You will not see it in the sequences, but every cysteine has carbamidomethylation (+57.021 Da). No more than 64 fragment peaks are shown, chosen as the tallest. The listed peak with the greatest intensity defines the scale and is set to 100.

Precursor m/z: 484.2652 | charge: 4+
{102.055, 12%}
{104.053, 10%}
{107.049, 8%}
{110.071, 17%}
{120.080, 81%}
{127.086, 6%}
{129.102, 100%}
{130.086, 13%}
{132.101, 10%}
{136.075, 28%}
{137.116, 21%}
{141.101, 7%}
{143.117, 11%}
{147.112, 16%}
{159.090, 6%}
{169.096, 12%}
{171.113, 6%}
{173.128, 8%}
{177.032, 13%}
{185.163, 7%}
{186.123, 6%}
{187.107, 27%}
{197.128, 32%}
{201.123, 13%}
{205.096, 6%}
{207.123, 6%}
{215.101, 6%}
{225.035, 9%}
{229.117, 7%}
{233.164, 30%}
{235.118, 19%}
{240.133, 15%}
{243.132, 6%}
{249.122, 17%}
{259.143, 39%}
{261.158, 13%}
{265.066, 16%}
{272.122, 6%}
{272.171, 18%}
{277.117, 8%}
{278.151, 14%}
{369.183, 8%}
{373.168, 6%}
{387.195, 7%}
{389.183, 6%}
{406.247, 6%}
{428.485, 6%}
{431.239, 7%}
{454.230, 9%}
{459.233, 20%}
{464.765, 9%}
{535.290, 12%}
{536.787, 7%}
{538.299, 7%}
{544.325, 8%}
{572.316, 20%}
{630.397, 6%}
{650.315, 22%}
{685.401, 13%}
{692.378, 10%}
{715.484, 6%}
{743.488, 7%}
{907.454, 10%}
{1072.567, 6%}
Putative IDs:
1. [Gln->pyro-Glu]-QLPHLLKDVGSLDEKMK	firm
Modifications: cyclisation to pyroglutamate on the N-terminus
Precursor error: -1.3 ppm
Bond coverage: 11 of 16
From protein: Protein S100-A13 (S100A13, Q99584)
Protein's organism: Homo sapiens
Measured neutral mass: 1933.032 Da
Order taken from the database: Q1-P3, K7-D8, G10-L12
Assignments: y(1)+ at 147.112, y(2)+ at 278.151, y(3)+ at 406.247, y(4)+ at 535.290, y(5)+ at 650.315, y(8)+ at 907.454, y(8)++ at 454.230, y(14)+++ at 538.299, b(4)+ at 459.233, b(5)+ at 572.316, b(6)+ at 685.401, b(8)++ at 464.765, y(1)-H2O+ at 129.102, y(1)-NH3+ at 130.086, y(4)-H2O++ at 259.143, a(2)+ at 197.128, a(4)+ at 431.239, a(5)+ at 544.325, int. DVG at 272.122, int. DEK at 373.168, int. EKM at 389.183, imm. E at 102.055, imm. M at 104.053, imm. H at 110.071

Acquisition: Taxon: Homo sapiens. The sample: material: cell lysate; method: SILAC, Q Exactive; silac pair: MCF-10A vs MCF-7. Fragmentation by HCD.